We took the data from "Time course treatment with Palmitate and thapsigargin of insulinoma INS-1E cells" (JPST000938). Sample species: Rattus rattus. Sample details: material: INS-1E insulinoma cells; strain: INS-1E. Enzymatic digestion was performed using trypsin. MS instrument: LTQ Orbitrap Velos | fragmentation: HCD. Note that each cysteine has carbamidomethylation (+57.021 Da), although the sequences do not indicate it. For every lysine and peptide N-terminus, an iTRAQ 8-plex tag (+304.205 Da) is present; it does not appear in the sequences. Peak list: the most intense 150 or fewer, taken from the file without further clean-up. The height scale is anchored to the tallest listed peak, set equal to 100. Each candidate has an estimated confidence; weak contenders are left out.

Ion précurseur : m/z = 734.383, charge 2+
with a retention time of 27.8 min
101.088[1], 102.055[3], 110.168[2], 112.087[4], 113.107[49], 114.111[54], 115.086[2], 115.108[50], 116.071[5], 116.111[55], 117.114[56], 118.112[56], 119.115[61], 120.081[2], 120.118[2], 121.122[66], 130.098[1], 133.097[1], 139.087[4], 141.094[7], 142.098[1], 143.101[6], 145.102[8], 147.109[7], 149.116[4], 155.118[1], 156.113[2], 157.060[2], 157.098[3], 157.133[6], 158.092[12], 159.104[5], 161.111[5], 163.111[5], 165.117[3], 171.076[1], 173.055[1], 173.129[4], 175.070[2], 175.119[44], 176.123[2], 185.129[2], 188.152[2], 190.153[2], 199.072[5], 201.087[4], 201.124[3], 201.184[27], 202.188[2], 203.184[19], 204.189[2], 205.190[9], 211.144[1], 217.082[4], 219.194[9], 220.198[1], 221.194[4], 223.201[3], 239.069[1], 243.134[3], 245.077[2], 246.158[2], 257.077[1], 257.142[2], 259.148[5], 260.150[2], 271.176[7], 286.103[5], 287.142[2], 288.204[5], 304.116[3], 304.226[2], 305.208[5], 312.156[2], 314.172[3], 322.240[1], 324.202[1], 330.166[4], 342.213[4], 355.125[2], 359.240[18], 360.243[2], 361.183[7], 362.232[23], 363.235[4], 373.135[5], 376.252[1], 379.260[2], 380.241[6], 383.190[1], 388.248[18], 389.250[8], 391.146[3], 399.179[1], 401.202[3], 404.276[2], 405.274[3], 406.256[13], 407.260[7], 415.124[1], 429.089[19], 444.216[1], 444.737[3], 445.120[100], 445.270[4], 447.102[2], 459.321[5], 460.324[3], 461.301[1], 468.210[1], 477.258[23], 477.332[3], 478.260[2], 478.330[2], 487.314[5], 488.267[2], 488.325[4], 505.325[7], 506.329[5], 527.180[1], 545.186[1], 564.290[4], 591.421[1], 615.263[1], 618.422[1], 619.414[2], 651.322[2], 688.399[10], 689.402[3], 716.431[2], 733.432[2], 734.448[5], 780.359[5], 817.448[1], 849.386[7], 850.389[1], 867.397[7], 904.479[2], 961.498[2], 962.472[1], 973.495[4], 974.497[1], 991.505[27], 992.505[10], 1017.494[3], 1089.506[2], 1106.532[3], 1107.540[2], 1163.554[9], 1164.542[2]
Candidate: GN(deam)SSESIEAIR
Probability correct: 99%
Modifications: deamidation on N2
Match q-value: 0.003
Protein match: Dynamin-like GTPase OPA1, mitochondrial (Opa1, Q2TA68)
Neutral mass: 1466.751 Da
Order taken from the database: I7-E8
Assignments:
- 102.055: imm(E)
- 112.087: imm(R-NH3)
- 113.107: reporter ion
- 114.111: reporter ion
- 115.108: reporter ion
- 116.111: reporter ion
- 117.114: reporter ion
- 118.112: reporter ion
- 119.115: reporter ion
- 120.118: reporter ion
- 121.122: reporter ion
- 158.092: y1-NH3
- 175.119: y1
- 176.123: y1 isotope
- 271.176: y2-NH3
- 286.103: int. SSE-H2O
- 288.204: y2
- 304.116: int. SSE
- 305.208: intact tag
- 312.156: int. ESI-H2O
- 314.172: int. IEA
- 330.166: int. ESI
- 342.213: y3-NH3
- 359.240: y3
- 360.243: y3 isotope
- 362.232: b1
- 363.235: b1 isotope
- 391.146: int. SSES
- 401.202: int. SIEA
- 444.216: y8-NH3^2+
- 477.258: b2
- 478.260: b2 isotope
- 564.290: b3
- 651.322: b4
- 688.399: y6
- 689.402: y6 isotope
- 780.359: b5
- 817.448: y7
- 849.386: b6-H2O
- 850.389: b6-H2O isotope
- 867.397: b6
- 904.479: y8
- 962.472: b7-H2O
- 973.495: y9-H2O
- 974.497: y9-H2O isotope
- 991.505: y9
- 992.505: y9 isotope
- 1089.506: y10-NH3
- 1106.532: y10
- 1107.540: y10 isotope
- 1163.554: b9-NH3
- 1164.542: b9-NH3 isotope